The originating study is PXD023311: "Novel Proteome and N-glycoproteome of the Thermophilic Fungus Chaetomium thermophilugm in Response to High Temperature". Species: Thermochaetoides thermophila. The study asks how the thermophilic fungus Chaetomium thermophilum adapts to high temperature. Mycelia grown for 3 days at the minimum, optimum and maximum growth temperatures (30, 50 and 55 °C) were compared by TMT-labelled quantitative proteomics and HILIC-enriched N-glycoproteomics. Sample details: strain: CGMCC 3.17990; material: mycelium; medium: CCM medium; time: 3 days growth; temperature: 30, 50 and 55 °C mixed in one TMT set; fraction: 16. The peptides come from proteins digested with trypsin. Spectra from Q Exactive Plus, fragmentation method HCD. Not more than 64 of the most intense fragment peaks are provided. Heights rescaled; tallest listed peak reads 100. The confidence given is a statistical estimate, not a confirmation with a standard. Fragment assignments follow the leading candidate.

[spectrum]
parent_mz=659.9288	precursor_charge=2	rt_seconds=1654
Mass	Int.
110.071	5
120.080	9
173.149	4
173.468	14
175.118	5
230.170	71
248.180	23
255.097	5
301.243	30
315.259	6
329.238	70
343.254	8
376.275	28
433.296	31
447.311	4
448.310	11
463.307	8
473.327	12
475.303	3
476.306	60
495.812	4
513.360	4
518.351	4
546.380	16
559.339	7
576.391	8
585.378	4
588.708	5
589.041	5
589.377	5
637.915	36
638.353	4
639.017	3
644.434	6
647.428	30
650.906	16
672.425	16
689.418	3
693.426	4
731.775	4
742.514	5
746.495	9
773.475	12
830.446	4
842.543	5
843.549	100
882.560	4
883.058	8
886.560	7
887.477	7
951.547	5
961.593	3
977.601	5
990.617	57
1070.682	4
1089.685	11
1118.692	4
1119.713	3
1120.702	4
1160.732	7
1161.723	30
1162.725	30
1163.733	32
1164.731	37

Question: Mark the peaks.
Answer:
| m/z | ion |
|---|---|
| 376.28 | y1 |
| 433.30 | y2 |
| 546.38 | y3 |
| 647.43 | y4 |
| 746.50 | y5 |
| 843.55 | y6 |
| 990.62 | y7 |
| 495.81 | y7 2+ |
| 329.24 | b1 |
| 476.31 | b2 |
| 672.43 | b4 |
| 773.48 | b5 |
| 886.56 | b6 |
| 301.24 | a1 |
| 448.31 | a2 |
| 644.43 | a4 |
| 120.08 | Imm-F |
| 230.17 | intact tag |

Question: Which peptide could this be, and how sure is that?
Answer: (+229.16)-VFPVTLGK(+229.16)
Probability correct: 99%

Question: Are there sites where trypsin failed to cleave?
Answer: No missed cleavages.

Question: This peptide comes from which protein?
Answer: ribonuclease Z (CTHT_0022280, G0S423, Chaetomium thermophilum), residues 1490 to 1497.

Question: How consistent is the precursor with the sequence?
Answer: Calc. m/z 659.9286, error +0.3 ppm.